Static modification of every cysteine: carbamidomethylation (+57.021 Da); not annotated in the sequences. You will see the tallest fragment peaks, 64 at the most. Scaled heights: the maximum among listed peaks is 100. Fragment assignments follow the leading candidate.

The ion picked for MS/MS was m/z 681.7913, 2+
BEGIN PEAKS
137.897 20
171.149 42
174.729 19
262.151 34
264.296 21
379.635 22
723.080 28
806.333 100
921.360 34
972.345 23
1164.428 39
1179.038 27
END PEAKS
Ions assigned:
mz,ion
262.151,y2
806.333,y8
921.360,y9
1164.428,y11
171.149,a2
Possible peptides:
* VVNEDGGGEEDSR [0.90]
Formula: C52H83N17O26 | Share of listed intensity explained: 61% | Backbone bonds with an ion: 4 of 12 | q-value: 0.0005 | Measured neutral mass: 1361.568 Da | Order taken from the database: N3-E4, G6-D11, S12-R13

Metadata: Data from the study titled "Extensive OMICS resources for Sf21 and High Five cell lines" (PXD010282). The study's record names Spodoptera frugiperda and Trichoplusia ni. Recorded for this sample: strain: High Five; material: cells; extract: tryptic peptides, high pH reversed-phase prefractionated; method: MaxQuant Andromeda peak list, HCD FTMS. Proteolysis was carried out with trypsin. Peaks come from MaxQuant's processed lists, in which most multiply charged fragments are given as 1+.